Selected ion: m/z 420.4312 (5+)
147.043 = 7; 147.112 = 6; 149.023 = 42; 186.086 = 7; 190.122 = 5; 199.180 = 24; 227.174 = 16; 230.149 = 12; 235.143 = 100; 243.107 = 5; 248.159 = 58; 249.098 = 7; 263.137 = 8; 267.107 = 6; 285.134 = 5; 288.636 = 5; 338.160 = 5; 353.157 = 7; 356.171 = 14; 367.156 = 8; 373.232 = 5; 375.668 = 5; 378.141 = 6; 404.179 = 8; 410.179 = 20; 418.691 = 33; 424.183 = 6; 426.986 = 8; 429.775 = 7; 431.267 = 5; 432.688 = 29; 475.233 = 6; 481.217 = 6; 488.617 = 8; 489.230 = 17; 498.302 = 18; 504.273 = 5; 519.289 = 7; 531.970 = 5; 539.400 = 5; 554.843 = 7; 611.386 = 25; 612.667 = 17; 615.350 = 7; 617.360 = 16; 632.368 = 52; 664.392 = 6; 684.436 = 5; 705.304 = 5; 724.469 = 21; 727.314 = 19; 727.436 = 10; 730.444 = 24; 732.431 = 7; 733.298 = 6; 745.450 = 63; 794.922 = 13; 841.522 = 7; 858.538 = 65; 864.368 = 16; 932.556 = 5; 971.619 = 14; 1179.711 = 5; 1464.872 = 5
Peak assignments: 147.112 = y1+, 186.086 = int GQ, 199.180 = int LL-CO, 227.174 = int LL, 230.149 = y2-H2O+, 235.143 = a2+, 243.107 = int GGQ, 248.159 = y2+, 249.098 = int EH-H2O, 263.137 = b2+, 267.107 = int EH, 285.134 = int HF, 356.171 = int HFA, 373.232 = y6++, 429.775 = y7++, 488.617 = y12+++, 498.302 = int ILRD, 519.289 = y4+, 554.843 = y9++, 615.350 = y5-NH3+, 632.368 = y5+, 727.436 = y6-H2O+, 732.431 = y12++, 745.450 = y6+, 841.522 = y7-NH3+, 858.538 = y7+, 971.619 = y8+, 1179.711 = y10+
Interpretation: YVGGQEHFAHLLILRDTK via the M+1 peak (highly likely)
Formula: C96H149N27O26; Monoisotopic mass: 2096.1167 Da; Matched intensity: 56%; Protein: Alpha-1-acid glycoprotein 1 (ORM1, P02763); Location: 109-126; Order not fixed by the main ion series: Y1-V2, G3-E6, H7-F8, R15-D16

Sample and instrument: Origin (species): Homo sapiens. The enzyme used for digestion was trypsin. Fragmentation | HCD.